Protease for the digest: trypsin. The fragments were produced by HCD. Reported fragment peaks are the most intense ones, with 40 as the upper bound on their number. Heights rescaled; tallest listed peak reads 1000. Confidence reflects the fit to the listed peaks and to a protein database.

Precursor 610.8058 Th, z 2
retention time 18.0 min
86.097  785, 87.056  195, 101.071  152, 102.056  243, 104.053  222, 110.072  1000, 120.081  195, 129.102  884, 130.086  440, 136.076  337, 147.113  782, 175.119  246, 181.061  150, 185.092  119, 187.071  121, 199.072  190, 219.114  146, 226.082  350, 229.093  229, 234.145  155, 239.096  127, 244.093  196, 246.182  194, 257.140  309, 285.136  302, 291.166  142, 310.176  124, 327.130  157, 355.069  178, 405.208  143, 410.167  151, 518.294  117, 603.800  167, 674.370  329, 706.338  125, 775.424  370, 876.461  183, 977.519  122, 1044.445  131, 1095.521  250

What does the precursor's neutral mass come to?
The calculation (m/z − 1.00728) × 2 returns 1219.597 Da.

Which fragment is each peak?
y1-H2O	129.10
immonium L/I	86.10
y1	147.11
y1-NH3	130.09
y7	775.42
b2-H2O	226.08
y6	674.37
a1	102.06
b2	244.09
immonium N	87.06
y2	246.18
y8	876.46
b3-H2O	327.13
y9	977.52

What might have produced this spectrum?
1) ENTTTGEELVK, 0.99

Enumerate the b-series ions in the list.
b2.

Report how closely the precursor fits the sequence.
The m/z should be 610.8039 in theory, so the error is +3.1 ppm.